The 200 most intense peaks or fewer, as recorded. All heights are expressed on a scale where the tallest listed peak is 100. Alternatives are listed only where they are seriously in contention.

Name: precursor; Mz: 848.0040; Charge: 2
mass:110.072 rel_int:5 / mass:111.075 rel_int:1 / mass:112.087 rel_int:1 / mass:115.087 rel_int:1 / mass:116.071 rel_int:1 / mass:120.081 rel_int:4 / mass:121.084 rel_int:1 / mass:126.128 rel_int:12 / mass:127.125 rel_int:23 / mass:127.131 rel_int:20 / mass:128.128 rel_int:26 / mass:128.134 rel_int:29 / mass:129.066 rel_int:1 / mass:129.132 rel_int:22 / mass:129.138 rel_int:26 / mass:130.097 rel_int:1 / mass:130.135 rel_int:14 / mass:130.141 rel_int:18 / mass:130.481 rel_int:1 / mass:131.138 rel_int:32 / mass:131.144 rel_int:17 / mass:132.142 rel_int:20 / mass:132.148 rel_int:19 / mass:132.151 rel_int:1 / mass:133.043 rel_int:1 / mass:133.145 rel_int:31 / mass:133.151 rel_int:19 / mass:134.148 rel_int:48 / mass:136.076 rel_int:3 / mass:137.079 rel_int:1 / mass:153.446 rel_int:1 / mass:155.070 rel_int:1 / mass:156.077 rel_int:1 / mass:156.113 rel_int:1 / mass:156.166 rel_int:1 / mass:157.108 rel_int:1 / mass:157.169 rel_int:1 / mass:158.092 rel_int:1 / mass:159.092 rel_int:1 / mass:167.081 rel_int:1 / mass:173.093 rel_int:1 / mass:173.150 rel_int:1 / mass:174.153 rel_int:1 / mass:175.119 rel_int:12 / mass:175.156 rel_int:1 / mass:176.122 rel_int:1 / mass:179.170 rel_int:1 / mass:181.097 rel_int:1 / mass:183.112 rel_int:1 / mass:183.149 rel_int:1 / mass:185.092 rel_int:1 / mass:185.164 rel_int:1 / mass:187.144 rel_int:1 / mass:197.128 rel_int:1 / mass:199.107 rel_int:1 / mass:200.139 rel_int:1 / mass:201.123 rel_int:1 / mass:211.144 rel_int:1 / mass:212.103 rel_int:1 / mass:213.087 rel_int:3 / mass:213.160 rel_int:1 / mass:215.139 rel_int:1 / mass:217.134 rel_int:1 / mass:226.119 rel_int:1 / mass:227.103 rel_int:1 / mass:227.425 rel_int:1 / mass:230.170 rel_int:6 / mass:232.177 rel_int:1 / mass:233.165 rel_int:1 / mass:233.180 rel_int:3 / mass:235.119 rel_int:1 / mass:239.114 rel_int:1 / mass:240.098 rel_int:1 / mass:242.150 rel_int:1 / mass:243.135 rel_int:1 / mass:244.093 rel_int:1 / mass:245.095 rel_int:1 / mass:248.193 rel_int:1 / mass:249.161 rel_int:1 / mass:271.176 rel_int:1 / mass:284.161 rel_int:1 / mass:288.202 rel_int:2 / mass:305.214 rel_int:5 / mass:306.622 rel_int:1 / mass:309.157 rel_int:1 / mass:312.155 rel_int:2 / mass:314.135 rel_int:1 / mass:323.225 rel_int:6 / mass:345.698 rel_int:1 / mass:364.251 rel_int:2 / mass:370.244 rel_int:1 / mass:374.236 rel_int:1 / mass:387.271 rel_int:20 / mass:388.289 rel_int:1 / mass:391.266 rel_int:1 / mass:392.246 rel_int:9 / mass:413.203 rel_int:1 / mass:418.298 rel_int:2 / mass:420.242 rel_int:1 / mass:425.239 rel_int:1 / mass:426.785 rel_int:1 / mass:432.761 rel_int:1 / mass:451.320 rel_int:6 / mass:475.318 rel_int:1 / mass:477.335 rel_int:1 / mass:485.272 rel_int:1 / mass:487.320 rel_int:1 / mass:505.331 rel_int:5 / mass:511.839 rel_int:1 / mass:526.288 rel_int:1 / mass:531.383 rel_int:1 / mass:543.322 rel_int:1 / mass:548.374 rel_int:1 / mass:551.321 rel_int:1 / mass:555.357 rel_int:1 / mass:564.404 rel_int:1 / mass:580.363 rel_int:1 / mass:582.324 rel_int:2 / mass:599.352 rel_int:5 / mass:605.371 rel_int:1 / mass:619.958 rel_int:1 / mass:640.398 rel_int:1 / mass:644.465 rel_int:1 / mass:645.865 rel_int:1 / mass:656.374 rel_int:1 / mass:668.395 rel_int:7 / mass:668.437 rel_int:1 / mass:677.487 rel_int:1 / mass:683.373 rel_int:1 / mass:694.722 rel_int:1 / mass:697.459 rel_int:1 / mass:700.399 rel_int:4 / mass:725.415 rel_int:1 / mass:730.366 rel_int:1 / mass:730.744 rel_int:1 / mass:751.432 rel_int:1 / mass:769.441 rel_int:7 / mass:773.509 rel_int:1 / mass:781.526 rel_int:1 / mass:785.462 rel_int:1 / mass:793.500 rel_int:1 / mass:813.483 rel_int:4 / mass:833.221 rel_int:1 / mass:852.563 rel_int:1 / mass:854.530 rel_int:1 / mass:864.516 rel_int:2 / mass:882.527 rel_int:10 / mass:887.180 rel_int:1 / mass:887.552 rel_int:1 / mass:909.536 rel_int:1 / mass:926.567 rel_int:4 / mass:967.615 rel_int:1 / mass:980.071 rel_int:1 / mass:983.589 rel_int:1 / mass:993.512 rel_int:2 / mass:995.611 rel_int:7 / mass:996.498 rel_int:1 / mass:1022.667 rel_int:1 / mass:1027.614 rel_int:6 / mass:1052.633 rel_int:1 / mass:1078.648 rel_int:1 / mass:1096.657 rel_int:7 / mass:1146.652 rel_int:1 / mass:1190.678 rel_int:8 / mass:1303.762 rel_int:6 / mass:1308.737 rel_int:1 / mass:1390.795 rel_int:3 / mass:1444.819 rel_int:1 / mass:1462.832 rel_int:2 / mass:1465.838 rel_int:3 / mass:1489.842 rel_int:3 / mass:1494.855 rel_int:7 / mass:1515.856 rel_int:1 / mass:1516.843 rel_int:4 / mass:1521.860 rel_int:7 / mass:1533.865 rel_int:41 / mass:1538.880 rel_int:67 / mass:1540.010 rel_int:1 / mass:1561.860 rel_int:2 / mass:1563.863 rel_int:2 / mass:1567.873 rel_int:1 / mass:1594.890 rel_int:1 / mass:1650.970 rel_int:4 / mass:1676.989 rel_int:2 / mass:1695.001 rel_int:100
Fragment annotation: 175.12: y1 +R | 288.20: y2 +L | 387.27: y3 +V | 599.35: y5 +PD | 700.40: y6 +T | 813.48: y7 +I | 926.57: y8 +L | 1027.61: y9 +T | 1190.68: y10 +Y | 1303.76: y11 +L | 392.25: b1 +[+304.2071]-S | 505.33: b2 +L | 668.40: b3 +Y | 769.44: b4 +T | 882.53: b5 +L | 995.61: b6 +I | 1096.66: b7 +T | 1308.74: b9 +PD | 157.11: y1-18 | 158.09: y1-17 | 271.18: y2-17 | 370.24: y3-17 | 485.27: y4-17 | 582.32: y5-17 | 683.37: y6-17 | 909.54: y8-17 | 487.32: b2-18 | 751.43: b4-18 | 864.52: b5-18 | 1078.65: b7-18 | 364.25: a1 | 477.34: a2 | 640.40: a3 | 854.53: a5 | 967.62: a6 | 1695.00: precursor | 312.16: internal-PDV | 314.14: internal-TPD | 413.20: internal-TPDV | 425.24: internal-PDVL | 112.09: R-17 immonium | 136.08: Y immonium | 305.21: tag ion | 126.13: tag reporter | 127.13: tag reporter | 127.13: tag reporter | 128.13: tag reporter | 128.13: tag reporter | 129.13: tag reporter | 129.14: tag reporter | 130.14: tag reporter | 130.14: tag reporter | 131.14: tag reporter | 131.14: tag reporter | 132.14: tag reporter | 132.15: tag reporter | 132.15: tag reporter | 133.15: tag reporter | 133.15: tag reporter | 134.15: tag reporter | 137.08: Y immonium isotope | 176.12: y1 isotope
Peptide: [+304.2071]-SLYTLITPDVLR
How sure: near certain
Modified residues: a TMTpro tag on the N-terminus; Molecular formula: C72[13C]7H132N16[15N]2O22; Calculated mass: 1693.9939 Da; Matched intensity: 72%; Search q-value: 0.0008; Protein match: Complement C3 (C3, A0A9F2KVZ1); Protein positions: 23-34; Specificity: one end was not made by the enzyme; Stretches of unproven order: P8-D9

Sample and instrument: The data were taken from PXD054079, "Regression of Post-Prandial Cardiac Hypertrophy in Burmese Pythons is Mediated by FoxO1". Material from Python bivittatus was analysed. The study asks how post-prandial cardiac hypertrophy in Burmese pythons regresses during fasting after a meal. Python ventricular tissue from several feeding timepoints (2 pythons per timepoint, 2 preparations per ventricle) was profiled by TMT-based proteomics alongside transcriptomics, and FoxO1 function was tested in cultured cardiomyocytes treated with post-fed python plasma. The sample: material: heart ventricle tissue; mixed: pooled feeding timepoints (TMT multiplex). The proteins underwent trypsin digestion. The peptides were measured on Q Exactive HF-X. Where isotope peaks gave a fragment's charge, it was converted to its singly charged m/z.